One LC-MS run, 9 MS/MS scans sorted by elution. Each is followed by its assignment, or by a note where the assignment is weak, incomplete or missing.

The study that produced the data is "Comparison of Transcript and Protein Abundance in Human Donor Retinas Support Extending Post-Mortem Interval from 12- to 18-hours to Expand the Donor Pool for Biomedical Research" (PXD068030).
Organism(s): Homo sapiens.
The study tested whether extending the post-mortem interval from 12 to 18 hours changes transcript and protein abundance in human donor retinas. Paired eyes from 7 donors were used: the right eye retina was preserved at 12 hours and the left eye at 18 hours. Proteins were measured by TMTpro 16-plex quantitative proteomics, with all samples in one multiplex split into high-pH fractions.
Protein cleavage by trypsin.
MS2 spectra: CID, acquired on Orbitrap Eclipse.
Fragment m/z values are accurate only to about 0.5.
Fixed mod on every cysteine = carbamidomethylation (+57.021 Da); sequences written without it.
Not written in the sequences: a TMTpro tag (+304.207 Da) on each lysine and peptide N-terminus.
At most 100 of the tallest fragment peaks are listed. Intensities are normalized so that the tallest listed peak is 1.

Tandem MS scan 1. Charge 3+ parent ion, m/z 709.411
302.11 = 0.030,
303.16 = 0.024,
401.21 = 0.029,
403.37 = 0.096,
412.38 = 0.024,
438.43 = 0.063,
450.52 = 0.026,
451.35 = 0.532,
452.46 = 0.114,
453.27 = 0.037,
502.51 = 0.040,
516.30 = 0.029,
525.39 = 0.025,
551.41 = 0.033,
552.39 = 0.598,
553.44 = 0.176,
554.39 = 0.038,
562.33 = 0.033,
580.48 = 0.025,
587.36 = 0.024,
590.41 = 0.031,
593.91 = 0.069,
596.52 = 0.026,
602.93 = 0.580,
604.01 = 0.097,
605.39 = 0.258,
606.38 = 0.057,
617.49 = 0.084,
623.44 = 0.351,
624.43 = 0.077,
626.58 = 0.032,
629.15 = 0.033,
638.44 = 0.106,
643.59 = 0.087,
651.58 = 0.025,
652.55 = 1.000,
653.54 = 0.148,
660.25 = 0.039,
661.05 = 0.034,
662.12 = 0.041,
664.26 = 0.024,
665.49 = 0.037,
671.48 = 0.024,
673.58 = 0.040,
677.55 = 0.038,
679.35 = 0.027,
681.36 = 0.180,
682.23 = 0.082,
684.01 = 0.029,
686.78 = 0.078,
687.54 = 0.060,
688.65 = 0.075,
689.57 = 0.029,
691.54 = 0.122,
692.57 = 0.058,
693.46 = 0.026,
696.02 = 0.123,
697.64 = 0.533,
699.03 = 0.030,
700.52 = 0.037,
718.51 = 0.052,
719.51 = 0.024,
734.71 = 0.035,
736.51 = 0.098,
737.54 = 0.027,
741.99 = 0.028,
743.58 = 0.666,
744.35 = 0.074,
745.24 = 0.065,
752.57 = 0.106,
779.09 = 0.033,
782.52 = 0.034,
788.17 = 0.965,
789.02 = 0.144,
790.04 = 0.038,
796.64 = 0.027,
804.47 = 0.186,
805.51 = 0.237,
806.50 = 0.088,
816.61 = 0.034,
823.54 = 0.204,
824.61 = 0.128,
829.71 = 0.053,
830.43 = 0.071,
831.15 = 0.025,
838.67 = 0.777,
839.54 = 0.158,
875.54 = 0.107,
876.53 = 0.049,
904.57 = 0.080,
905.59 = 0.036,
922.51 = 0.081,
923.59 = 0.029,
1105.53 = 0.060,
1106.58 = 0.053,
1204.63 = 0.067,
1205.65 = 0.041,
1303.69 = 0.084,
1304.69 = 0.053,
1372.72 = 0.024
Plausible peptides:
1) GVETIAN(+0.98)DVVSLATK, probability 95%
Modified residues: deamidation on N7; Matched intensity: 69%; Source protein: Dihydrolipoyllysine-residue acetyltransferase component of pyruvate dehydrogenase complex, mitochondrial (DLAT, P10515)
Annotated peaks:
451.35 → y1
552.39 → y2
623.44 → y3
736.51 → y4
823.54 → y5
922.51 → y6
626.58 → y9++
590.41 → b3
691.54 → b4
804.47 → b5
875.54 → b6
1105.53 → b8
1204.63 → b9
602.93 → b9++
1303.69 → b10
652.55 → b10++
696.02 → b11++
752.57 → b12++
788.17 → b13++
838.67 → b14++
605.39 → y3-H2O
805.51 → y5-H2O
904.57 → y6-H2O
617.49 → y9-H2O++
643.59 → b10-H2O++
1372.72 → b11-H2O
743.58 → b12-H2O++
562.33 → a3
452.46 → y1 M+1
624.43 → y3 M+1
692.57 → b4 M+1
737.54 → y4 M+1
824.61 → y5 M+1
876.53 → b6 M+1
923.59 → y6 M+1
1106.58 → b8 M+1
1205.65 → b9 M+1
1304.69 → b10 M+1

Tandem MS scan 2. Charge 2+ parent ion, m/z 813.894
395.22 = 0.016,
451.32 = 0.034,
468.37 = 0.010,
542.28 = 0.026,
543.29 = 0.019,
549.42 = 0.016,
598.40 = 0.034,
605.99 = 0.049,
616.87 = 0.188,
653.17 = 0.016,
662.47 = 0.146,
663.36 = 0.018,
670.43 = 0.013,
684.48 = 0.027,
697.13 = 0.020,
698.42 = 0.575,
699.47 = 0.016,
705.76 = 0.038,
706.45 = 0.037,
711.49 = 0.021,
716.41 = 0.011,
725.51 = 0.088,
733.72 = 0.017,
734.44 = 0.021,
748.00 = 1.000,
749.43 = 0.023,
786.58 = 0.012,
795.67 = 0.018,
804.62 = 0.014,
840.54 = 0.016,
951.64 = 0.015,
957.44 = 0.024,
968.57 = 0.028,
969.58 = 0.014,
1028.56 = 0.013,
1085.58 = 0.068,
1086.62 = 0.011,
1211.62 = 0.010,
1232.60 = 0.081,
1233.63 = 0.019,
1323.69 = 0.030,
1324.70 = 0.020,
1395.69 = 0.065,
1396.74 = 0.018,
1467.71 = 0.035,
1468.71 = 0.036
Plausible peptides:
1) YTDCLQFYVN, probability 90%
Modified residues: only the fixed ones; Matched intensity: 12%; Source protein: Reticulon-1 (RTN1, Q16799); Specificity: one end was not made by the enzyme
Annotated peaks:
395.22 → y3
542.28 → y4
684.48 → b3
957.44 → b5
1085.58 → b6
1232.60 → b7
1395.69 → b8
1086.62 → b6 M+1
1233.63 → b7 M+1
1396.74 → b8 M+1

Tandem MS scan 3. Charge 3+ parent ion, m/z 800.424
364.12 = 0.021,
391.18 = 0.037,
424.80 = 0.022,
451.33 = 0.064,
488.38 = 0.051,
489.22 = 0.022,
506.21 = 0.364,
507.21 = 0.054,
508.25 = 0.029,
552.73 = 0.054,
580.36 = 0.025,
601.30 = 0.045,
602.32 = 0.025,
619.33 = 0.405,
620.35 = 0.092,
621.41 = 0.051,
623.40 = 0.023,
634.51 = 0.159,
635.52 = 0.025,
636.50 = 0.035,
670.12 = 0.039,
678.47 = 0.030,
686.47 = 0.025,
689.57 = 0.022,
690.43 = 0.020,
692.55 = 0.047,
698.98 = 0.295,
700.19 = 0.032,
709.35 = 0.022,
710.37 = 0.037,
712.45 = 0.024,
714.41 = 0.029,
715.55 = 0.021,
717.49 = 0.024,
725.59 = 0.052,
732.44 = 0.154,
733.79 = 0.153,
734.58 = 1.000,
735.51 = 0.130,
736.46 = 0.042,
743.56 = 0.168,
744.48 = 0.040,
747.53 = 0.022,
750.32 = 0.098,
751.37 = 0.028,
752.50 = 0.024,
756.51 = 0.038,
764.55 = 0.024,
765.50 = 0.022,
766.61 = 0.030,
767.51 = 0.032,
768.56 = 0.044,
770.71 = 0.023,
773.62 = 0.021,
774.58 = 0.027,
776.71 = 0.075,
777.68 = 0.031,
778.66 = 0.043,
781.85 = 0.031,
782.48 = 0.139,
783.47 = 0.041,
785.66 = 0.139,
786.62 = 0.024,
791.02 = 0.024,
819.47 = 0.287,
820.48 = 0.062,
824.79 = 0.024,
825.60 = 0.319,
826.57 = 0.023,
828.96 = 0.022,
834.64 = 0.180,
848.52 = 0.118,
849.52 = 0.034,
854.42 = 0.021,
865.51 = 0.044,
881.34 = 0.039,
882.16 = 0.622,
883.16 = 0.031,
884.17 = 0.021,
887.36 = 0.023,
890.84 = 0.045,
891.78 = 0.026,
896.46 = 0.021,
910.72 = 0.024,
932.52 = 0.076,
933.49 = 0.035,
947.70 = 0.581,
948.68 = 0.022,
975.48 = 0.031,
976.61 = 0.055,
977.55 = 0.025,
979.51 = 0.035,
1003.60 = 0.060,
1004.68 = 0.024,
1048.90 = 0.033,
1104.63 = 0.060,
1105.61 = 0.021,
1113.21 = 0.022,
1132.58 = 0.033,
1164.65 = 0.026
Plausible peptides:
1) TESLIQQYEAISLLN(+0.98)SER, probability 95%
Modified residues: deamidation on N15; Matched intensity: 64%; Source protein: Microtubule-actin cross-linking factor 1, isoforms 6/7 (MACF1, O94854)
Annotated peaks:
391.18 → y3
506.21 → y4
619.33 → y5
732.44 → y6
819.47 → y7
932.52 → y8
1003.60 → y9
1132.58 → y10
848.52 → b5
976.61 → b6
1104.63 → b7
634.51 → b8++
698.98 → b9++
734.58 → b10++
834.64 → b12++
947.70 → b14++
601.30 → y5-H2O
714.41 → y6-H2O
825.60 → b12-H2O++
882.16 → b13-H2O++
507.21 → y4 M+1
620.35 → y5 M+1
849.52 → b5 M+1
933.49 → y8 M+1
977.55 → b6 M+1
1004.68 → y9 M+1
1105.61 → b7 M+1

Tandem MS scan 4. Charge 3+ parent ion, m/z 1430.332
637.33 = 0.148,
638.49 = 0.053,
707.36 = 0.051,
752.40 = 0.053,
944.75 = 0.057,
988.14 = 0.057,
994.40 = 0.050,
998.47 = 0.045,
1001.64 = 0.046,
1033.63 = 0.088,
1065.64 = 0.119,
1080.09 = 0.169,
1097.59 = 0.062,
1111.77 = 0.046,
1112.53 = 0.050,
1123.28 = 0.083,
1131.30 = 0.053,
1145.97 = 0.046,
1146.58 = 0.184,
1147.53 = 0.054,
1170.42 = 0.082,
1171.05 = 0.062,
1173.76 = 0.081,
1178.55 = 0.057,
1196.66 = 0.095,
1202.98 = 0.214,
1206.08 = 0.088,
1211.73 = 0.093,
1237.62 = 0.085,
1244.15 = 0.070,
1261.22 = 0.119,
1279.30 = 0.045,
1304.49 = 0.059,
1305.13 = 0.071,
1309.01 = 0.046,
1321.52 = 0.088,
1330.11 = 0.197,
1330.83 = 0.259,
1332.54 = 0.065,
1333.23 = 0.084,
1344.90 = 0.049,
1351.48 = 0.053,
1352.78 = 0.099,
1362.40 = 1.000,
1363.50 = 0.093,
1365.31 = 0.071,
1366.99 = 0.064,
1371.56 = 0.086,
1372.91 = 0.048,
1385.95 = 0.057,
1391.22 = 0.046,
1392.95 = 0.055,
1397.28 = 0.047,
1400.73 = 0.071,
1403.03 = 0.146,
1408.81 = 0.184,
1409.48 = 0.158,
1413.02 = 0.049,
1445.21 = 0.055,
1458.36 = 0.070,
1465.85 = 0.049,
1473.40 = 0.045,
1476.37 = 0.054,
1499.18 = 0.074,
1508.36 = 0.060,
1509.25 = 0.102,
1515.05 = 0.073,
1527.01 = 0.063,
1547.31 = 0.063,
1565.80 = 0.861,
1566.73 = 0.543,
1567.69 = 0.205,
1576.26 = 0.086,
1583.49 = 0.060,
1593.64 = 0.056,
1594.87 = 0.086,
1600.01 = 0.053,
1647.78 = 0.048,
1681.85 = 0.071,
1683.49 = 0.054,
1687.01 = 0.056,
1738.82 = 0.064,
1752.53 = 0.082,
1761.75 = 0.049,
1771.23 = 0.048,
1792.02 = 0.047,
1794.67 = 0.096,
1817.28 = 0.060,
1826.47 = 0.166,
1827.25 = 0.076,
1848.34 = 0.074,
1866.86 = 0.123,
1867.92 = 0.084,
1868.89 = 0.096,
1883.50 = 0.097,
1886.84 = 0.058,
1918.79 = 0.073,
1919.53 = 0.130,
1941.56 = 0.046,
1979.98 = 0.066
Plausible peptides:
1) M(+15.99)AAISESNINLCGSHCGVSIGEDGPSQMALEDLAMFR picked at isotope +1, probability 65%
2) M(+15.99)AAISESNIN(+0.98)LCGSHCGVSIGEDGPSQMALEDLAMFR, probability 15%
Annotated peaks (top candidate):
637.33 → y5
752.40 → y6
1065.64 → y9
1196.66 → y10
1565.80 → y14
1866.86 → y17
1979.98 → y18
1332.54 → y25++
1683.49 → y31++
707.36 → b4
1237.62 → b9
1681.85 → b13
1033.63 → b16++
1111.77 → b18++
1211.73 → b20++
1362.40 → b23++
1647.78 → b29++
1826.47 → b32++
638.49 → y5 M+1
1566.73 → y14 M+1
1867.92 → y17 M+1

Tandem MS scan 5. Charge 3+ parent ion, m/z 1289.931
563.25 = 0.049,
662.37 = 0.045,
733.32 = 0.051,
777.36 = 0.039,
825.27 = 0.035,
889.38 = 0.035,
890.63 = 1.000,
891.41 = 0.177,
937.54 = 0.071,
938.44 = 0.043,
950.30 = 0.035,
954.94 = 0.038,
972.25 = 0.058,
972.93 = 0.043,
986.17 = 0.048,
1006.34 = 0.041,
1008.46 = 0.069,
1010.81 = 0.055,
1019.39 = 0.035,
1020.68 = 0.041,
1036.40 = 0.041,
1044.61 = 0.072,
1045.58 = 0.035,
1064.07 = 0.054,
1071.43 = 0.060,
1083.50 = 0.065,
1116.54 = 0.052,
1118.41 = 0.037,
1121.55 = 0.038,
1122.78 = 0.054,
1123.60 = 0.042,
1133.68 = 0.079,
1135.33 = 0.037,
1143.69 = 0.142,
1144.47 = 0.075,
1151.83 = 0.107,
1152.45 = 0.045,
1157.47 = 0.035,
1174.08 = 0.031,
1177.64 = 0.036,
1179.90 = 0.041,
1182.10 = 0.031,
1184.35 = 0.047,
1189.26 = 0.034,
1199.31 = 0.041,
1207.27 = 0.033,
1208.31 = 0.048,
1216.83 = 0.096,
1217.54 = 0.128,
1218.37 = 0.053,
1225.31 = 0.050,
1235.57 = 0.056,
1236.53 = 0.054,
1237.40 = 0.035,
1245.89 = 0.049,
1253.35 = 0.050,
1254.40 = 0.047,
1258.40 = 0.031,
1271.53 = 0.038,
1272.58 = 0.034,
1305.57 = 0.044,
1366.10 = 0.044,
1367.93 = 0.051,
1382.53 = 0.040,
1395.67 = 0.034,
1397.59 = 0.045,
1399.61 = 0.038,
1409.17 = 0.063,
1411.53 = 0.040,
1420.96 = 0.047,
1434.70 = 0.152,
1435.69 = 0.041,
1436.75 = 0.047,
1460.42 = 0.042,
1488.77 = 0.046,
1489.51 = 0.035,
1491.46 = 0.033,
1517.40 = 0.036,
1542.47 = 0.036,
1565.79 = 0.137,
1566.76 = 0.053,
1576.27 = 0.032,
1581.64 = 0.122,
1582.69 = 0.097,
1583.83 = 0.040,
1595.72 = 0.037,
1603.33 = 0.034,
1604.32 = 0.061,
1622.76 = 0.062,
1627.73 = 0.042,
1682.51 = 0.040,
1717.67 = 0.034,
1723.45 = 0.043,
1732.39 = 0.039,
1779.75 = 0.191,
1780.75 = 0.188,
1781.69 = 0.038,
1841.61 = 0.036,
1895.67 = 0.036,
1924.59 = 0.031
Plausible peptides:
1) AGCALLGGETAEMPDM(+15.99)YPPGEYDLAGFAVGAMER picked at isotope +1, probability 75%
2) AGCALLGGETAEM(+15.99)PDMYPPGEYDLAGFAVGAMER picked at isotope +1, probability 10%
3) AGCALLGGETAEMPDMYPP(+15.99)GEYDLAGFAVGAMER picked at isotope +1, probability 5%
The fragments leave the site open.
Source protein: Trifunctional purine biosynthetic protein adenosine-3 (GART, P22102)
Annotated peaks (top candidate):
563.25 → y5
662.37 → y6
733.32 → y7
937.54 → y9
1008.46 → y10
1121.55 → y11
1399.61 → y13
1779.75 → y17
1151.83 → y21++
777.36 → b5
1133.68 → b9
1305.57 → b11
1434.70 → b12
1565.79 → b13
890.63 → y17++ or b6
1216.83 → y22++ or b10-H2O
938.44 → y9 M+1
1435.69 → b12 M+1
1566.76 → b13 M+1
1780.75 → y17 M+1

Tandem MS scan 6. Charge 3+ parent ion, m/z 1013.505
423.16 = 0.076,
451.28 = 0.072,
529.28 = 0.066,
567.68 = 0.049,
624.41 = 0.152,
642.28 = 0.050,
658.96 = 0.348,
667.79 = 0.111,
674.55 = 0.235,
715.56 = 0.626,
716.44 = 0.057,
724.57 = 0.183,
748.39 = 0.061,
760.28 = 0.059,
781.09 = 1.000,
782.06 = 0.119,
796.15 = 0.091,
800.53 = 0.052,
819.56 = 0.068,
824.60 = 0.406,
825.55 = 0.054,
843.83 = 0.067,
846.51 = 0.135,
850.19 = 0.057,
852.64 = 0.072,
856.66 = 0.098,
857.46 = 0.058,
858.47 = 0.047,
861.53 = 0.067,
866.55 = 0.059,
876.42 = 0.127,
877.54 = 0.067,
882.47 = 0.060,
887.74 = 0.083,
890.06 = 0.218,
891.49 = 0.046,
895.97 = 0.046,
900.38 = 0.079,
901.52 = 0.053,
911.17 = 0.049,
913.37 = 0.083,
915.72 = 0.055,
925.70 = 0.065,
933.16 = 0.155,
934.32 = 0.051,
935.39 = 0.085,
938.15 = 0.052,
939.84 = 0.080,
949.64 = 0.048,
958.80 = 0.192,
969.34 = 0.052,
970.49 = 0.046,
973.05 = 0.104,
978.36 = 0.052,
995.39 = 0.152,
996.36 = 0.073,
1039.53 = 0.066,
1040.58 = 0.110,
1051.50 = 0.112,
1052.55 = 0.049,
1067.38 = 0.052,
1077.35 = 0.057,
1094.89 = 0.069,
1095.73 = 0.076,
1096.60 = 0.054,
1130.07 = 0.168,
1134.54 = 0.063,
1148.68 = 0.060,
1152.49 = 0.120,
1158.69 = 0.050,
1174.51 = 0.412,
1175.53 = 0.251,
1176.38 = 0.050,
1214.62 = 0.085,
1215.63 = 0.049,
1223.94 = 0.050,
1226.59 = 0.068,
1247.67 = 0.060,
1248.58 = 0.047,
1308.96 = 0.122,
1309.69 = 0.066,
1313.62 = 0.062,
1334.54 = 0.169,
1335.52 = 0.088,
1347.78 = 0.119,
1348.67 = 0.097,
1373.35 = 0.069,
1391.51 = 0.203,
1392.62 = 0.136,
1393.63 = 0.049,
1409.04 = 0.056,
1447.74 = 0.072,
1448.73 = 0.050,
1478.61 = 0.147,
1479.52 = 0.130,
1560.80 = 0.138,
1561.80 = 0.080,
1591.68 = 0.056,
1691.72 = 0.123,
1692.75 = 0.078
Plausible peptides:
1) GSLSVEEQLSLISGCPNIQEAVEGAM(+15.99), probability 90%
Modified residues: oxidation on M26; Matched intensity: 41%; Source protein: Lambda-crystallin homolog (CRYL1, Q9Y2S2); Specificity: one end was not made by the enzyme
Annotated peaks:
423.16 → y4
1077.35 → y10
1174.51 → y11
1334.54 → y12
1391.51 → y13
1478.61 → y14
1591.68 → y15
748.39 → b5
1134.54 → b8
1247.67 → b9
624.41 → b9++
667.79 → b10++
1447.74 → b11
724.57 → b11++
1560.80 → b12
781.09 → b12++
824.60 → b13++
933.16 → b15++
1308.96 → b22++
1214.62 → b20-H2O++
1175.53 → y11 M+1
1248.58 → b9 M+1
1335.52 → y12 M+1
1392.62 → y13 M+1
1448.73 → b11 M+1
1479.52 → y14 M+1
1561.80 → b12 M+1

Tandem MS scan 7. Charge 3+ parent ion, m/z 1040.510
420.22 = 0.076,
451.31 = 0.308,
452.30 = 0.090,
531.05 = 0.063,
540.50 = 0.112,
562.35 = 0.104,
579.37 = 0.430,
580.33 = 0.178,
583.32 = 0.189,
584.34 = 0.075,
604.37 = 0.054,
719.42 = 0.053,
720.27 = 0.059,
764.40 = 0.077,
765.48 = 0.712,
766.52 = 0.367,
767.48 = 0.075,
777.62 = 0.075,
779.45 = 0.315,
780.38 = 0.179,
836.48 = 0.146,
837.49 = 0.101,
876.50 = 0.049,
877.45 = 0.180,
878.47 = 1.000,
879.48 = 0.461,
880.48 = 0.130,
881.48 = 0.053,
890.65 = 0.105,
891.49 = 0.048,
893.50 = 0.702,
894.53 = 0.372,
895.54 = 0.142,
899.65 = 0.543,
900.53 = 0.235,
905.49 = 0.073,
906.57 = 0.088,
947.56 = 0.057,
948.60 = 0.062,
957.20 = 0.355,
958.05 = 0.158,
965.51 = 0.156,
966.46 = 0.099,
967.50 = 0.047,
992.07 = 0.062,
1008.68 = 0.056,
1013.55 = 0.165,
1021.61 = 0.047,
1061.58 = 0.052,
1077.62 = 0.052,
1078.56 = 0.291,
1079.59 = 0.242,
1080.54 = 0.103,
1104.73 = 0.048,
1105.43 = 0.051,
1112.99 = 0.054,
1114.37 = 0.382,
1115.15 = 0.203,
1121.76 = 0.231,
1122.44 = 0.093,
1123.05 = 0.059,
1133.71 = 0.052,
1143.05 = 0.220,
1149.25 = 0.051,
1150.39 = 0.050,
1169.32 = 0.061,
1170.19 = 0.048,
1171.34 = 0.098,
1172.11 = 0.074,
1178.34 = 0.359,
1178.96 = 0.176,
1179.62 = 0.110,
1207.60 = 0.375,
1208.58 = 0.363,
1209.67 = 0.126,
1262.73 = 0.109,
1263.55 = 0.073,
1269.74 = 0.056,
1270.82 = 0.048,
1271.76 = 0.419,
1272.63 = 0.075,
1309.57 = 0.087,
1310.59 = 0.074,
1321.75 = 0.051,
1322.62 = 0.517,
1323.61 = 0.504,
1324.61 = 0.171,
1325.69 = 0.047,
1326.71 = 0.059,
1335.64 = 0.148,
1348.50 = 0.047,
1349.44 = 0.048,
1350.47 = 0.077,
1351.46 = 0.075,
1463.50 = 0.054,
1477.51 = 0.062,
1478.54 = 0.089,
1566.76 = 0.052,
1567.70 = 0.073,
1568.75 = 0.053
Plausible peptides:
1) DYPVVSIEDPFDQ(+0.98)DDWGAWQK, probability 75%
2) DYPVVSIEDPFDQDDWGAWQ(+0.98)K, probability 5%
The fragments leave the site open.
Annotated peaks (top candidate):
451.31 → y1
579.37 → y2
765.48 → y3
836.48 → y4
893.50 → y5
1079.59 → y6
540.50 → y6++
1309.57 → y8
899.65 → y12++
957.20 → y13++
1021.61 → y14++
1121.76 → y16++
1171.34 → y17++
420.22 → b1
583.32 → b2
779.45 → b4
878.47 → b5
965.51 → b6
1078.56 → b7
1207.60 → b8
1322.62 → b9
1566.76 → b11
1114.37 → b16++
1178.34 → b18++
562.35 → y2-NH3
876.50 → y5-NH3
947.56 → b6-H2O
1179.62 → a8
452.30 → y1 M+1
580.33 → y2 M+1
584.34 → b2 M+1
766.52 → y3 M+1
780.38 → b4 M+1
837.49 → y4 M+1
879.48 → b5 M+1
894.53 → y5 M+1
966.46 → b6 M+1
1080.54 → y6 M+1
1310.59 → y8 M+1
1323.61 → b9 M+1

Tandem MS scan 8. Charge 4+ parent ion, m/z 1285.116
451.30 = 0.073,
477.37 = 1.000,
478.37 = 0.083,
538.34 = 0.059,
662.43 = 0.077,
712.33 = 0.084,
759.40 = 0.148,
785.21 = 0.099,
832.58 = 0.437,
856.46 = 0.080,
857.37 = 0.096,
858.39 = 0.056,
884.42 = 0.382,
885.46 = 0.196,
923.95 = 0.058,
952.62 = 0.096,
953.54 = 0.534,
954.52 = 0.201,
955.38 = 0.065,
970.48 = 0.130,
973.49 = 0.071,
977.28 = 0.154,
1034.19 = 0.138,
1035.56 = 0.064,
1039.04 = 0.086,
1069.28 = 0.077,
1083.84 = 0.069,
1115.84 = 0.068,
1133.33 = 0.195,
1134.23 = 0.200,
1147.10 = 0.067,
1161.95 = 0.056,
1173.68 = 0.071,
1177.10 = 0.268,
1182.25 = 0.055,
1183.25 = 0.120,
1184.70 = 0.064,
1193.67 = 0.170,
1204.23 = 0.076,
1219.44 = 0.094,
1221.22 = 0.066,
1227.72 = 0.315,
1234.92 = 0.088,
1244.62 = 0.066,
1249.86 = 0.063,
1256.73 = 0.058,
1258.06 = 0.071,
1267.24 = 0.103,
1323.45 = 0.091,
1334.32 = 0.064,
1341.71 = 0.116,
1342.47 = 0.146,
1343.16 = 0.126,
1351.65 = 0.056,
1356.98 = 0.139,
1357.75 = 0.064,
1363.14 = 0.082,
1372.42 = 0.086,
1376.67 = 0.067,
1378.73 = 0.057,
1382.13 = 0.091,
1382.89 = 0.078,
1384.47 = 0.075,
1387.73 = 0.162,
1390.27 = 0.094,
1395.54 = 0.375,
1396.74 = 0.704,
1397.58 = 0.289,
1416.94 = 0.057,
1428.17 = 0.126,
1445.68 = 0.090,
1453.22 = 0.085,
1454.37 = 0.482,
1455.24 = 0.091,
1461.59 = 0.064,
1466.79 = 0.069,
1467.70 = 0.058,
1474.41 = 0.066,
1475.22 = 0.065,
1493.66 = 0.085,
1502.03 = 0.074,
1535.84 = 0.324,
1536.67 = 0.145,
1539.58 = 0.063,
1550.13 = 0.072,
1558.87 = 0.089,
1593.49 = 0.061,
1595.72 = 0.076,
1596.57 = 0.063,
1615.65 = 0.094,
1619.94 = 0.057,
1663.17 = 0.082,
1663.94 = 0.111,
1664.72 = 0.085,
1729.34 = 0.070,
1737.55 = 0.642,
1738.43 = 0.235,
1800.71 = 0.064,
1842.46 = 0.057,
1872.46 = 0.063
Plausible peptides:
1) FSMDVPVSDLAENDEIYDPQITSPYENVPSQSFFSSEESK picked at isotope +1, probability 90%
Modified residues: only the fixed ones; Matched intensity: 44%; Source protein: Ankyrin-2 (ANK2, Q01484)
Annotated peaks:
451.30 → y1
538.34 → y2
970.48 → y6
1351.65 → y9
1663.94 → y12
832.58 → y12++
1177.10 → y18++
1227.72 → y19++
1396.74 → y22++
1454.37 → y23++
1535.84 → y24++
785.21 → b4
884.42 → b5
1395.54 → b10
1466.79 → b11
1595.72 → b12
1034.19 → b16++
1342.47 → b21++
1737.55 → b28++
952.62 → y6-H2O
1387.73 → y22-H2O++
856.46 → a5
953.54 → a6 or y6-NH3
885.46 → b5 M+1
1467.70 → b11 M+1
1596.57 → b12 M+1

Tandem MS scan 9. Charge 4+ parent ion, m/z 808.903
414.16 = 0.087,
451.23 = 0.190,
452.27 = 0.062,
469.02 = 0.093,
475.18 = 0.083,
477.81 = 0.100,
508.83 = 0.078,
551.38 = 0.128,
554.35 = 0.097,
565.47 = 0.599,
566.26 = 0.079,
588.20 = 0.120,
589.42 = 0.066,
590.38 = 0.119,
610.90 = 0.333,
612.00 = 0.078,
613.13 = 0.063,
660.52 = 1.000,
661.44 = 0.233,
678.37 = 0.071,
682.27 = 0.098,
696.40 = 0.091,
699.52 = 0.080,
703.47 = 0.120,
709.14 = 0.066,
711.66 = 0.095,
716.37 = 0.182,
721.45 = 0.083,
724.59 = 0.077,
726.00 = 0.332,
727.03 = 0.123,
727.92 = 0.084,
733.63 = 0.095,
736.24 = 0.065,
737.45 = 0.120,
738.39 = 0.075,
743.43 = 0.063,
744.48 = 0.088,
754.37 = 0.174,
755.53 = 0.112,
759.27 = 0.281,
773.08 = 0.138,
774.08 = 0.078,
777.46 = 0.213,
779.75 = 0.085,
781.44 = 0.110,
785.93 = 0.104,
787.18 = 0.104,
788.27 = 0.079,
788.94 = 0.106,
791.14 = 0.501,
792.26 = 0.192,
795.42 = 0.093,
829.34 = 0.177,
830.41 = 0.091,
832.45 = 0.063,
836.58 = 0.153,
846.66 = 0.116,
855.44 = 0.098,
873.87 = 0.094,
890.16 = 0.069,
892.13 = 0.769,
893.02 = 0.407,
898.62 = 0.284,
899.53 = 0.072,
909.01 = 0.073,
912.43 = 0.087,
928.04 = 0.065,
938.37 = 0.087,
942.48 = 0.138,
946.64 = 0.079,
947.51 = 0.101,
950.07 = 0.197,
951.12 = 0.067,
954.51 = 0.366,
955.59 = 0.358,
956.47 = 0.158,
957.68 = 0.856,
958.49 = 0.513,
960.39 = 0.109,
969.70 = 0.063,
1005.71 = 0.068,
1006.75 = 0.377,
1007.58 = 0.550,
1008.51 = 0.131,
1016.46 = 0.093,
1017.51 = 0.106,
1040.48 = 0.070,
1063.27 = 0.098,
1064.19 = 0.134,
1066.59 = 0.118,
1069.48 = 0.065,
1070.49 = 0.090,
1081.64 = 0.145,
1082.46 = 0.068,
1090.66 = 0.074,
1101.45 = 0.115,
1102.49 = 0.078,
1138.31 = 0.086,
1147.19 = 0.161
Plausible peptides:
1) DAVLEDCLVMPDQEIVFPLDM(+15.99)GIVGH, probability 95%
2) DAVLEDCLVMPDQEIVFP(+15.99)LDMGIVGH, probability 5%
The fragments leave the site open.
Modified residues: oxidation on M21; Matched intensity: 27%; Source protein: Rod cGMP-specific 3',5'-cyclic phosphodiesterase subunit alpha (PDE6A, P16499); Specificity: one end was not made by the enzyme
Annotated peaks (top candidate):
744.48 → y7
954.51 → y9
1101.45 → y10
785.93 → y14++
892.13 → y16++
957.68 → y17++
1006.75 → y18++
590.38 → b3
703.47 → b4
832.45 → b5
947.51 → b6
660.52 → b9++
960.39 → b14++
1066.59 → b16++
1102.49 → y10 M+1